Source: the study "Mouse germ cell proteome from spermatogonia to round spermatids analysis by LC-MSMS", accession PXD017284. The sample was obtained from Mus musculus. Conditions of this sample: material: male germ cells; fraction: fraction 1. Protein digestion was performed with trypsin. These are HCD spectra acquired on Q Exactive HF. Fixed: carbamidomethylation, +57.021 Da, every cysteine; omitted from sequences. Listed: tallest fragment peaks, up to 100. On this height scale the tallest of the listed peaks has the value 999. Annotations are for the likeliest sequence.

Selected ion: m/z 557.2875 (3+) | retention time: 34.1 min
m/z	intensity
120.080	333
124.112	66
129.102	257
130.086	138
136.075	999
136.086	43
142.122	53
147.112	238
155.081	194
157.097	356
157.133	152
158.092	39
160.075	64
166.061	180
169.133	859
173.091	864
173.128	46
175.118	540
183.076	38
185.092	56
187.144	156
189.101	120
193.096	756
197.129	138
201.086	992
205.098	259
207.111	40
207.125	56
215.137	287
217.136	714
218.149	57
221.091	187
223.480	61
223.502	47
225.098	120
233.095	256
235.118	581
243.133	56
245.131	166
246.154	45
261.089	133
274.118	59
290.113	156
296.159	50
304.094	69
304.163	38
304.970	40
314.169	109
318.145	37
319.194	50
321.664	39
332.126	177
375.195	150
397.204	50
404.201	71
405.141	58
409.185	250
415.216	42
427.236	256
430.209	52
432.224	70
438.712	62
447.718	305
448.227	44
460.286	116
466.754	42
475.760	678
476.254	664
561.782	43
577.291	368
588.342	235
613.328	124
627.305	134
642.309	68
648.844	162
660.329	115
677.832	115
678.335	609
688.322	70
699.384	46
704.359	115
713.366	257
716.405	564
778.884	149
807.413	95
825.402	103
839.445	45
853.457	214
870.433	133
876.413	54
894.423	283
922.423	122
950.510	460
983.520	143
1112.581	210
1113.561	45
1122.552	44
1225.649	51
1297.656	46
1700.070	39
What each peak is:
129.102: y1-H2O
130.086: y1-NH3
147.112: y1
217.136: a2
218.149: y2
245.131: b2
319.194: y3
613.328: y10++
648.844: y11++
704.359: y12-H2O++
713.366: y12++
778.884: y13++
870.433: y7
983.520: y8
1112.581: y9
1225.649: y10
Top hit: IMEAIELHREETAK, probability 99%
Formula: C71H120N20O24S | Precursor error: -5.9 ppm | Matched intensity: 15% | From protein: WD repeat-containing protein 3 (Wdr3, Q8BHB4) | Protein positions: 759-772 | Species: Mus musculus